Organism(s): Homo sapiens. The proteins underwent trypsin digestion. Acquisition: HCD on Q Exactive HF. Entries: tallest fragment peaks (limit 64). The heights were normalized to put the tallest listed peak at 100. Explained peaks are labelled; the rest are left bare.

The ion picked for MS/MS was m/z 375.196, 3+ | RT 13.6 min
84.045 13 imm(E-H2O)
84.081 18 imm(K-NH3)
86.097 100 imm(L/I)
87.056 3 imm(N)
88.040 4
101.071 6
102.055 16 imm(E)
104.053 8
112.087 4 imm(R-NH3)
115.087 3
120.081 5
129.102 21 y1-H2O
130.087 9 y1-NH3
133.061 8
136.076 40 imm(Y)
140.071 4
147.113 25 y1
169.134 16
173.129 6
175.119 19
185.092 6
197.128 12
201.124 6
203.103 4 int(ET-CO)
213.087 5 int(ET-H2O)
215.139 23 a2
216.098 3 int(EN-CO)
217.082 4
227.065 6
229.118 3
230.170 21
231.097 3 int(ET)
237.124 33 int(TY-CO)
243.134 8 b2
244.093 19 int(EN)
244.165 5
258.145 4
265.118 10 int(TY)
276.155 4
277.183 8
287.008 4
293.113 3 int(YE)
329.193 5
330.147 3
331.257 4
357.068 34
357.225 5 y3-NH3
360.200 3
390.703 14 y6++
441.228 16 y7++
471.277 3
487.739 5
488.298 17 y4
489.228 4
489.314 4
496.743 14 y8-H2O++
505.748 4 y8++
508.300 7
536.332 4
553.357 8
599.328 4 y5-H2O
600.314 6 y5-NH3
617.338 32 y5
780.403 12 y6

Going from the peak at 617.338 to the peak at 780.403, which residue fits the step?
The match is tyrosine (Y): gap 163.065, residue mass 163.063.

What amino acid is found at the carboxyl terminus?
K, that is, lysine.

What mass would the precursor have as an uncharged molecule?
1122.566 Da, found by subtracting 1.00728 from the m/z and multiplying the difference by 3.

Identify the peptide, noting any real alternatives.
LETYENARK
Reliability: 99%
Alternatives: none

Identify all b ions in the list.
b2.